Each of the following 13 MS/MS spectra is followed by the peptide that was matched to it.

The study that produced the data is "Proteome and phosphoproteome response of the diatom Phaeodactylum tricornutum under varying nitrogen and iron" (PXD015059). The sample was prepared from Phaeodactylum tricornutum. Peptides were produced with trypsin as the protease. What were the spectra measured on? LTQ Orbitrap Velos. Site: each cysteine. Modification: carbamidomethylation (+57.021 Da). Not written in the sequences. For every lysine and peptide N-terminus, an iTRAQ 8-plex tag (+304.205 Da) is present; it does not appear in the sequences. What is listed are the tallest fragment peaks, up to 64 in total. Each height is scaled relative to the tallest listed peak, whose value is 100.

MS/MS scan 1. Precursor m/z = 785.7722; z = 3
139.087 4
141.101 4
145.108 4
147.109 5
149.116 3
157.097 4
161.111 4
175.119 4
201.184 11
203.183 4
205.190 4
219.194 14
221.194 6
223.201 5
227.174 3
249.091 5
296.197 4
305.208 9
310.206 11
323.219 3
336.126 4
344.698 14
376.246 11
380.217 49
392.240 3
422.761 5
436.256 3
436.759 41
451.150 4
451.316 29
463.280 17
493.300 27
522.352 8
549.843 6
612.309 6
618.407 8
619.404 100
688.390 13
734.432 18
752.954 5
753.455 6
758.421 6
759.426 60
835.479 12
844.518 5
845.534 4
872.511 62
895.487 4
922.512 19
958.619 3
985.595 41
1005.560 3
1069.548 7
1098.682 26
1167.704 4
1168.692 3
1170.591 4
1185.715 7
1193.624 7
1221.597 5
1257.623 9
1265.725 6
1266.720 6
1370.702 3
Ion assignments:
mz,ion
227.174,int. IL
249.091,int. TM(+15.99)
310.206,y3++
376.246,b1
451.150,int. M(+15.99)STD
451.316,y1
463.280,b2
522.352,y2
619.404,y3
688.390,b4
734.432,y4
759.426,b5
835.479,y5
844.518,a6
872.511,b6
922.512,y6
985.595,b7
1069.548,y7
1098.682,b8
1167.704,b9-H2O
1168.692,b9-NH3
1170.591,y8
1185.715,b9
1193.624,y9-CH4SO
1257.623,y9
1370.702,y10
Interpretation: ASPQAILLSTM(+15.99)STDPAK
Probability correct: 99%
Modifications: oxidation on M11
Elemental formula: C88[13C]14H175N25[15N]2O33S
Error: -1.2 ppm
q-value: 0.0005
Order not fixed by the main ion series: P3-Q4

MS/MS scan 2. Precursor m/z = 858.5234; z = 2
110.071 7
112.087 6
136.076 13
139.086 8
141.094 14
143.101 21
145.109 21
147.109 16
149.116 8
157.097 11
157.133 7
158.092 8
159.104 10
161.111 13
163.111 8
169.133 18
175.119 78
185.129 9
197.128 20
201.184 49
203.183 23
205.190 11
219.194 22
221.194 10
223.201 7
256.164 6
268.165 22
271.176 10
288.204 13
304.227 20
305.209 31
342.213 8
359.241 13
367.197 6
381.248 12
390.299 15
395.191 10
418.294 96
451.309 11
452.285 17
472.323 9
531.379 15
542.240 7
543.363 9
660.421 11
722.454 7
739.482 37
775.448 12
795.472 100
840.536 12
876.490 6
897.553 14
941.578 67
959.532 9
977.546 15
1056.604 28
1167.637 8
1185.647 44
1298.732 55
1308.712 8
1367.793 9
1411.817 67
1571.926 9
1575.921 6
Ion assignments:
mz,ion
112.087,imm R-NH3
157.133,int. AL-CO
158.092,y1-NH3
169.133,int. PV-CO
175.119,y1
185.129,int. AL
197.128,int. PV
256.164,int. ALA
268.165,int. PVA
271.176,y2-NH3
288.204,y2
342.213,y3-NH3
359.241,y3
381.248,int. PVAL
390.299,a1
418.294,b1
452.285,int. PVALA
472.323,y4
531.379,b2
543.363,y5
660.421,b3
722.454,y7-NH3
739.482,y7
775.448,b4
840.536,y8
876.490,b5
941.578,y9
959.532,b6-H2O
977.546,b6
1056.604,y10
1167.637,y11-H2O
1185.647,y11
1298.732,y12
Interpretation: LIEDTTPVALAIR
Probability correct: 90%
Modifications: only the fixed ones
Elemental formula: C70[13C]7H134N19[15N]O23
Error: +10.9 ppm
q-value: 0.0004
Order not fixed by the main ion series: P7-V8

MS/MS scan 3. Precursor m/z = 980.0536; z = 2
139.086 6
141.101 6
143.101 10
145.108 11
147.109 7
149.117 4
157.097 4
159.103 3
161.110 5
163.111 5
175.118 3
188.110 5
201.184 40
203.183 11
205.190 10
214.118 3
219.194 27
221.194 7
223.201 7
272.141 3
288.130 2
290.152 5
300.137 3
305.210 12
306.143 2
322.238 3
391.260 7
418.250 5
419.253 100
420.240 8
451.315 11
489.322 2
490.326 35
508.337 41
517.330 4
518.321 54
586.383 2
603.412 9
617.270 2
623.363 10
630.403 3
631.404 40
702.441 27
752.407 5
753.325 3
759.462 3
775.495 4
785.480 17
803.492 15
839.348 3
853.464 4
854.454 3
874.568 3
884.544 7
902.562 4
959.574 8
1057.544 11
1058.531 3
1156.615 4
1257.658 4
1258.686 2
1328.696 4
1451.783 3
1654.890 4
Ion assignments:
mz,ion
157.097,int. VG
305.210,intact tag
306.143,int. GFT
391.260,a1
419.253,b1
451.315,y1
490.326,a2
508.337,y2
518.321,b2
603.412,a3
623.363,y3
631.404,b3
702.441,b4
752.407,y4
775.495,a5
785.480,b5-H2O
803.492,b5
853.464,y5
874.568,a6
884.544,b6-H2O
902.562,b6
959.574,b7
1057.544,y7
1156.615,y8
1257.658,y9
1328.696,y10
1451.783,b11
Interpretation: NVLATVGFTEDGK
Probability correct: 99%
Modifications: only the fixed ones
Elemental formula: C73[13C]14H143N21[15N]2O27
Error: -0.4 ppm
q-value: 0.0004
Order not fixed by the main ion series: none

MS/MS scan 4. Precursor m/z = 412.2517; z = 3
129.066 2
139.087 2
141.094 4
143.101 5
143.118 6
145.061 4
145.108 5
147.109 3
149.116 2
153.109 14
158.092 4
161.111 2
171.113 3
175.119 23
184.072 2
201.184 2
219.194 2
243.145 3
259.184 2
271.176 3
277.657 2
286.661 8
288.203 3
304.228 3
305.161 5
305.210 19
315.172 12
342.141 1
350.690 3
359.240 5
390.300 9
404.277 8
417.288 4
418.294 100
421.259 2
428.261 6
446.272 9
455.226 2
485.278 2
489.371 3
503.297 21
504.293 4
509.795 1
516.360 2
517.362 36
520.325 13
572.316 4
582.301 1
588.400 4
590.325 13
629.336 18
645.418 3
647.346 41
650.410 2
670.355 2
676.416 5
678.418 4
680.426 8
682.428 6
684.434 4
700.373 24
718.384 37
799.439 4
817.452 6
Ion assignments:
mz,ion
129.066,int. AG
143.118,int. VA-CO
145.061,int. GS
158.092,y1-NH3
171.113,int. VA
175.119,y1
243.145,y5-H2O++
271.176,y2-NH3
286.661,y6-H2O++
288.203,y2
305.210,intact tag
315.172,y7-H2O++
350.690,y8-H2O++
359.240,y3
390.300,a1
418.294,b1
428.261,y4-H2O
446.272,y4
485.278,y5-H2O
489.371,a2
503.297,y5
517.362,b2
572.316,y6-H2O
588.400,b3
590.325,y6
629.336,y7-H2O
645.418,b4
647.346,y7
700.373,y8-H2O
718.384,y8
799.439,y9-H2O
817.452,y9
Interpretation: IVAGSGSALR
Probability correct: 99%
Modifications: only the fixed ones
Elemental formula: C46[13C]7H95N16[15N]O16
Error: -1.2 ppm
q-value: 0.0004
Order not fixed by the main ion series: none

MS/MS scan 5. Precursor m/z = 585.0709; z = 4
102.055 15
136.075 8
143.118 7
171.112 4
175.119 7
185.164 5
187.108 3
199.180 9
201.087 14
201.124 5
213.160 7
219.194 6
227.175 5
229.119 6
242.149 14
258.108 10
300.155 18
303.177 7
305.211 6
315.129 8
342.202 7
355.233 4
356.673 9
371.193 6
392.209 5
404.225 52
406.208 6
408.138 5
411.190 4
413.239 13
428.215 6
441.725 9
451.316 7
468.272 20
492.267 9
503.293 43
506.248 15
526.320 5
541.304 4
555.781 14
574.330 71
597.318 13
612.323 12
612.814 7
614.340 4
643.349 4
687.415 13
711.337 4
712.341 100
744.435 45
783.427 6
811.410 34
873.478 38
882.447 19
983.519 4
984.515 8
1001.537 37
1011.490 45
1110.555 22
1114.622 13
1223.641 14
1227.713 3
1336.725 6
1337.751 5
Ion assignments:
mz,ion
102.055,imm E
136.075,imm Y
143.118,int. VA-CO
171.112,int. VA
175.119,y1
185.164,int. VL-CO
199.180,int. LI-CO
201.087,int. AE
201.124,int. VT
213.160,int. VL
227.175,int. LI
229.119,int. EV
242.149,int. IQ
258.108,int. QE
300.155,int. VAE
303.177,y2
305.211,intact tag
315.129,int. QEG
342.202,int. EVL
355.233,int. LIQ
371.193,int. IQE
404.225,y3
413.239,int. AEVL
428.215,int. IQEG
468.272,b1
492.267,y9-H2O++
503.293,y4
574.330,y5
597.318,b2
687.415,y6
712.341,b3
744.435,y7
811.410,b4
873.478,y8
882.447,b5
983.519,y9-H2O
984.515,y9-NH3
1001.537,y9
1011.490,b6
1110.555,b7
1114.622,y10
1223.641,b8
1227.713,y11
1336.725,b9
Interpretation: YEDVAEVLIQEGLAVTQR
Probability correct: 99%
Modifications: only the fixed ones
Elemental formula: C96[13C]7H169N26[15N]O34
Error: +0.6 ppm
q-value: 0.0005
Order not fixed by the main ion series: none

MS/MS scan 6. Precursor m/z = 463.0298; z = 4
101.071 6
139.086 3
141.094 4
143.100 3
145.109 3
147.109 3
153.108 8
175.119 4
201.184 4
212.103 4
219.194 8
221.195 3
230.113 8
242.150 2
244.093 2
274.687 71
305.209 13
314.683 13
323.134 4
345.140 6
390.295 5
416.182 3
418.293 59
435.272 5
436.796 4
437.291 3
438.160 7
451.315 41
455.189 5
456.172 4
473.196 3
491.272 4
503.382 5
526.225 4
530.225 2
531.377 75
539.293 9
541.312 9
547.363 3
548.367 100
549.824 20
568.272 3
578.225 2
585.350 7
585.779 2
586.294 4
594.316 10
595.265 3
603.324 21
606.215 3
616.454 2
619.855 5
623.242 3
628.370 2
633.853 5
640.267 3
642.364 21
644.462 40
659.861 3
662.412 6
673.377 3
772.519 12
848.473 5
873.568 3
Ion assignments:
mz,ion
101.071,imm Q
212.103,int. NP
230.113,int. QT
242.150,int. IQ
244.093,int. QD
274.687,y2++
305.209,intact tag
345.140,int. TQD
390.295,a1
418.293,b1
451.315,y1
473.196,int. QTQD
503.382,a2
531.377,b2
539.293,y7++
548.367,y2
594.316,y8-H2O++
603.324,y8++
644.462,b3
659.861,y9++
662.412,y3
772.519,b4
848.473,y5
873.568,b5
Interpretation: LLIQTQDANPK
Probability correct: 99%
Modifications: only the fixed ones
Elemental formula: C68[13C]14H141N21[15N]2O24
Error: -1.6 ppm
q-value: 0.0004
Order not fixed by the main ion series: D7-A8

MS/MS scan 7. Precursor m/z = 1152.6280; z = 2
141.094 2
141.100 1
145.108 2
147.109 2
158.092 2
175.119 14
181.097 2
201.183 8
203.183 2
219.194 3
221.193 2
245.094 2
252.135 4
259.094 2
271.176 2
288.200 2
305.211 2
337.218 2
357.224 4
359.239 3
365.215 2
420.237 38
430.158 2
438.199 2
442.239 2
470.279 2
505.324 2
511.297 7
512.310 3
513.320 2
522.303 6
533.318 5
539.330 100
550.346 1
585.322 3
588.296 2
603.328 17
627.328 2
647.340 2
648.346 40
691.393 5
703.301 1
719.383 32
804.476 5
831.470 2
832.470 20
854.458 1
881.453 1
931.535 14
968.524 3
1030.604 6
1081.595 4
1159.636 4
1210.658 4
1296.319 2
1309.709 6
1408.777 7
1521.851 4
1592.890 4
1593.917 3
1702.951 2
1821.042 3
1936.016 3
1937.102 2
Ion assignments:
mz,ion
158.092,y1-NH3
175.119,y1
245.094,int. PM(+15.99)
271.176,y2-NH3
288.200,y2
305.211,intact tag
359.239,y3
420.237,b1
505.324,a2
533.318,b2
539.330,y5-CH4SO
603.328,y5
648.346,b3
691.393,a4
719.383,b4
804.476,a5
832.470,b5
931.535,b6
1030.604,b7
1081.595,y11-CH4SO
1159.636,b8
1309.709,y13-CH4SO
1408.777,y14-CH4SO
1521.851,y15-CH4SO
1592.890,y16-CH4SO
Interpretation: DLDAIVVELSGVADPM(+15.99)AIR
Probability correct: 99%
Modifications: oxidation on M16
Elemental formula: C93[13C]7H170N25[15N]O33S
Error: +2.8 ppm
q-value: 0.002
Order not fixed by the main ion series: L9-D14, P15-M16

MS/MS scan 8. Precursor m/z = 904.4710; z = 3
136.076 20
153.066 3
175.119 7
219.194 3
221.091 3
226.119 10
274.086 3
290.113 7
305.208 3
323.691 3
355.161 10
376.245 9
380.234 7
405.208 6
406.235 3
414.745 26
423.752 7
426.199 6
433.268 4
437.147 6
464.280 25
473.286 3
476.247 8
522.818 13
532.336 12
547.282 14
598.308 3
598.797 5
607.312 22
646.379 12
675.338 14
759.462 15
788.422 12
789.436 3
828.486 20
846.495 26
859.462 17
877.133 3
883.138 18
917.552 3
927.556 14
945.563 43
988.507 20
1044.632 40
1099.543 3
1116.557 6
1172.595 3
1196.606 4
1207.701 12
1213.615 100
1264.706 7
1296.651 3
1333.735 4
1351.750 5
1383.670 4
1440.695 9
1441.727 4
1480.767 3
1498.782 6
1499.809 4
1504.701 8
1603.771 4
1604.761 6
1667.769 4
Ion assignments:
mz,ion
136.076,imm Y
175.119,y1
221.091,int. YG
226.119,int. PQ
355.161,int. PQE
376.245,b1
405.208,y3
426.199,int. PQEA
433.268,b2
476.247,y4
532.336,b3
547.282,y5
598.308,y11-H2O++
598.797,y11-NH3++
607.312,y11++
646.379,b4
675.338,y6
759.462,b5
788.422,y7
828.486,b6-H2O
846.495,b6
859.462,y8
883.138,p-CH4SO+++
927.556,b7-H2O
945.563,b7
988.507,y9
1044.632,b8
1099.543,y10-NH3
1116.557,y10
1196.606,y11-NH3
1207.701,b9
1213.615,y11
1264.706,b10
1296.651,y12-CH4SO
1333.735,b11-H2O
1351.750,b11
1440.695,y14-CH4SO
1480.767,b12-H2O
1498.782,b12
1504.701,y14
1603.771,y15-CH4SO
1604.761,y15-CH4SO 13C
1667.769,y15
Interpretation: AGVNLSVVYGSM(+15.99)PQEALQAATER
Probability correct: 99%
Modifications: oxidation on M12
Elemental formula: C109[13C]7H191N32[15N]O39S
Error: +0.3 ppm
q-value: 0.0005
Order not fixed by the main ion series: T21-E22

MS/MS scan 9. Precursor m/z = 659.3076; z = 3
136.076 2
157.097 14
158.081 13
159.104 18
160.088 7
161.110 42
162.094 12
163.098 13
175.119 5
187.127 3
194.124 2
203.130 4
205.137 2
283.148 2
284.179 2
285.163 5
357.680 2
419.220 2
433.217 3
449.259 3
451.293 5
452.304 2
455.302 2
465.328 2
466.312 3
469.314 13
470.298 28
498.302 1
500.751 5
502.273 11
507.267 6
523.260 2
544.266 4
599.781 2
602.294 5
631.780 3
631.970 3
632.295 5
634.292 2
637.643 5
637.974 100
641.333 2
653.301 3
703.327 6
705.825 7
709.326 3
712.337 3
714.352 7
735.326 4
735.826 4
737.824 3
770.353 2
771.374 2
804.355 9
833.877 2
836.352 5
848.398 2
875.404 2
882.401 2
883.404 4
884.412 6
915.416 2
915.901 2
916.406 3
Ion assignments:
mz,ion
136.076,imm Y
175.119,y1
357.680,y6++
433.217,b5++
502.273,y4
507.267,b2
602.294,y10-CH4SO++
631.780,b8++
634.292,y10++
637.974,p-CH4SO+++
653.301,p-H2O+++
703.327,y12-CH4SO++
709.326,b4
714.352,y6
735.326,y12++
735.826,y12++ 13C
737.824,b10++
848.398,b5-NH3
Interpretation: SDSDRYSM(+15.99)PDQQAR
Probability correct: 90%
Modifications: oxidation on M8
Elemental formula: C72[13C]7H126N25[15N]O31S
Error: +0.1 ppm
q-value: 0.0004
Order not fixed by the main ion series: S1-D2, S3-D4, Y6-M8, P9-D10, Q11-A13

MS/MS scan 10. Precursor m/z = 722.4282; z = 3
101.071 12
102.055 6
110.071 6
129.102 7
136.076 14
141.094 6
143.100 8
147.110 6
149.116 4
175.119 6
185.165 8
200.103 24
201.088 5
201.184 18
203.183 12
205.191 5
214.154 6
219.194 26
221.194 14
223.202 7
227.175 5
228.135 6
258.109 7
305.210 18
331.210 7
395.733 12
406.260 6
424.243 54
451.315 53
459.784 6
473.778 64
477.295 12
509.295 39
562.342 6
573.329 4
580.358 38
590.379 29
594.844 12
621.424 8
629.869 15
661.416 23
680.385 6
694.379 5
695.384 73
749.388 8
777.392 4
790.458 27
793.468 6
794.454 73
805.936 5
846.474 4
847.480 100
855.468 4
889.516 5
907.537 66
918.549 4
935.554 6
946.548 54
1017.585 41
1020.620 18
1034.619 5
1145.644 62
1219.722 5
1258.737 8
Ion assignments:
mz,ion
101.071,imm Q
102.055,imm E
200.103,int. AQ
201.088,int. AE
227.175,int. IL
228.135,int. GVA
258.109,int. AEG
305.210,intact tag
406.260,b1
451.315,y1
477.295,b2
580.358,y2
590.379,b3
661.416,b4
695.384,y3
790.458,b5
794.454,y4
847.480,b6
907.537,y5
918.549,a7
946.548,b7
1017.585,b8
1020.620,y6
1145.644,b9
1219.722,y8
1258.737,b10
Interpretation: TAIAEGVAQILVDEK
Probability correct: 99%
Modifications: only the fixed ones
Elemental formula: C82[13C]14H165N23[15N]2O30
Error: +2.9 ppm
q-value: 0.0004
Order not fixed by the main ion series: none

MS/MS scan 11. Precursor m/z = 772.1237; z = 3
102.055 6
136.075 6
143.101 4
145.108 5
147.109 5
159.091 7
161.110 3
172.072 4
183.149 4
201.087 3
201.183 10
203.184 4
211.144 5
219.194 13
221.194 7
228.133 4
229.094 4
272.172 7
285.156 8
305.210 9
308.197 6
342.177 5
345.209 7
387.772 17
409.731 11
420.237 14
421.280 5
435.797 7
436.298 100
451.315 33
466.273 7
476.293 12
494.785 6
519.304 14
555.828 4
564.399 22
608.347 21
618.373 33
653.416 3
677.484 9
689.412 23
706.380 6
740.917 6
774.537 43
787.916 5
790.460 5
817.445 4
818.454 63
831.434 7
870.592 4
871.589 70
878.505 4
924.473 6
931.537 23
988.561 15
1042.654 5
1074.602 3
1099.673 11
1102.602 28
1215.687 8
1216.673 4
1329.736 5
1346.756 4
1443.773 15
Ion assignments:
mz,ion
102.055,imm E
172.072,int. GN
183.149,int. PL-CO
201.087,int. AE
211.144,int. PL
228.133,int. NL
229.094,int. GGN
285.156,int. IGN
305.210,intact tag
308.197,int. PPL
342.177,int. GNLG
387.772,y4++
420.237,b1
421.280,int. PPLL
436.298,y5++
451.315,y1
519.304,b2
564.399,y2
618.373,b3
677.484,y3
689.412,b4
774.537,y4
790.460,a5
818.454,b5
871.589,y5
931.537,b6
988.561,b7
1042.654,y7
1074.602,a8
1099.673,y8
1102.602,b8
1215.687,b9
1329.736,b11
1443.773,b12
Interpretation: DVVAEIGNLGGNPPLLK
Probability correct: 99%
Modifications: only the fixed ones
Elemental formula: C90[13C]14H176N26[15N]2O30
Error: -1.1 ppm
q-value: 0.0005
Order not fixed by the main ion series: none

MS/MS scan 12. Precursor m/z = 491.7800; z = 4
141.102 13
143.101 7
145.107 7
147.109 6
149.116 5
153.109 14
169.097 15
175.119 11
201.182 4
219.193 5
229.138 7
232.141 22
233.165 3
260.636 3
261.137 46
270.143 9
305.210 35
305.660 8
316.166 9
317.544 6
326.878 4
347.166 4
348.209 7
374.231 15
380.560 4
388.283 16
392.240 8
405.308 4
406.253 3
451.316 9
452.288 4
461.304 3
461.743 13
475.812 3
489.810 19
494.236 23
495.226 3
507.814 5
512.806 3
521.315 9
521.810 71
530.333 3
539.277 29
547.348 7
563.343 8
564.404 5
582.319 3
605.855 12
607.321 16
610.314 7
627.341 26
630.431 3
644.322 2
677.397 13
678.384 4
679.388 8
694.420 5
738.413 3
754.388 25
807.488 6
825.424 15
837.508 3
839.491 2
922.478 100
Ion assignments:
mz,ion
141.102,int. PA-CO
169.097,int. PA
175.119,y1
232.141,y2
305.210,intact tag
316.166,int. PAF
347.166,y3
392.240,b1
461.743,y8++
494.236,y4
512.806,b4-H2O++
521.810,b4++
539.277,b2
582.319,a3
605.855,b6++
607.321,y5
610.314,b3
679.388,b7++
754.388,y6
825.424,y7
922.478,y8
Interpretation: SM(+15.99)AKPAFLFDGR
Probability correct: 99%
Modifications: oxidation on M2
Elemental formula: C75[13C]14H142N22[15N]2O23S
Error: +5.0 ppm
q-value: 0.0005
Order not fixed by the main ion series: none

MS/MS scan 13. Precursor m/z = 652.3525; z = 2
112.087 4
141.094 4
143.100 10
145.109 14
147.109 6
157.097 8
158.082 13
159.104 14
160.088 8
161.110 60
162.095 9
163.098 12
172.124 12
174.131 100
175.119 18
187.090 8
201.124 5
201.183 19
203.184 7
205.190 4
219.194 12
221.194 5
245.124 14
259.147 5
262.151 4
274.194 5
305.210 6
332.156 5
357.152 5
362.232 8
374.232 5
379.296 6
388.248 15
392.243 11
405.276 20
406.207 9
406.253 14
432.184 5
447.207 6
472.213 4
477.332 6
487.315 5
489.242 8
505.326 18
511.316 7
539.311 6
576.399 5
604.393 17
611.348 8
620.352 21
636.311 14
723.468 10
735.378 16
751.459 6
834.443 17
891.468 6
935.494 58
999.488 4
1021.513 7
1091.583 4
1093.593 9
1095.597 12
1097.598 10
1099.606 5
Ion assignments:
mz,ion
112.087,imm R-NH3
175.119,y1
245.124,y2-NH3
262.151,y2
305.210,intact tag
332.156,y3-NH3
406.207,y4
406.253,b1
477.332,a2
487.315,b2-H2O
489.242,y5-CH4SO
505.326,b2
576.399,a3
604.393,b3
620.352,p-CH4SO++
636.311,y6-CH4SO
723.468,a4
735.378,y7-CH4SO
751.459,b4
834.443,y8-CH4SO
Interpretation: TVVFM(+15.99)GSSR
Probability correct: 99%
Modifications: oxidation on M5
Elemental formula: C49[13C]7H94N15[15N]O17S
Error: -0.3 ppm
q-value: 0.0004
Order not fixed by the main ion series: G6-S7